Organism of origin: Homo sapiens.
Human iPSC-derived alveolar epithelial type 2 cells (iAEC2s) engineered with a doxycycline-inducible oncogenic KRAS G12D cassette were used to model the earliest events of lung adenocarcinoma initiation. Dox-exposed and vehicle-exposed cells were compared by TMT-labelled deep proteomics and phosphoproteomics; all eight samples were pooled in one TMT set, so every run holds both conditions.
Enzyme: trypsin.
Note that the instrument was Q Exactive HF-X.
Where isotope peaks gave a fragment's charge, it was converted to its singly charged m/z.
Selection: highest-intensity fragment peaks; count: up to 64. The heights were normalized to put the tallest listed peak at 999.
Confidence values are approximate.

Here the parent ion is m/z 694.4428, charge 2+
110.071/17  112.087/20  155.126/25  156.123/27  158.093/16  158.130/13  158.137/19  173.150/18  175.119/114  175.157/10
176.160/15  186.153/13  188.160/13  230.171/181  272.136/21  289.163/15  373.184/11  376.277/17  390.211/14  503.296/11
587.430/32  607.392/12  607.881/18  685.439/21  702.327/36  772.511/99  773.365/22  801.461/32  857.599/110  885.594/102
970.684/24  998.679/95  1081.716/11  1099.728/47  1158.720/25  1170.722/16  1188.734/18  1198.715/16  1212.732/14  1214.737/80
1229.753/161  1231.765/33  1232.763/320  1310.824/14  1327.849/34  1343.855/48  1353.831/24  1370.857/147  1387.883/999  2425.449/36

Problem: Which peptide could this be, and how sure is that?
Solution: (+229.16)-K(+229.16)ANILTNR, probability 99%

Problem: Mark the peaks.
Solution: 175.119 = y1; 289.163 = y2; 390.211 = y3; 503.296 = y4; 801.461 = y7; 587.430 = b1; 772.511 = b3; 885.594 = b4; 998.679 = b5; 1099.728 = b6; 607.392 = b7²⁺; 158.093 = y1-NH3; 272.136 = y2-NH3; 373.184 = y3-NH3; 1081.716 = b6-H2O; 857.599 = a4; 970.684 = a5; 685.439 = parent-H2O²⁺; 1387.883 = parent; 112.087 = Imm-R-NH3; 230.171 = intact tag

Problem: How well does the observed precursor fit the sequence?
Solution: Calc. m/z 694.4429, error -0.2 ppm.

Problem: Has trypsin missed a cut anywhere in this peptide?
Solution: n = 1; after K1.

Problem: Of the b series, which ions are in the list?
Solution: b1, b3, b4, b5, b6 and b7.

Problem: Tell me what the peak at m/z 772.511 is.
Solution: It is b3 at m/z 772.511: the first 3 residues (KAN), charge 1+.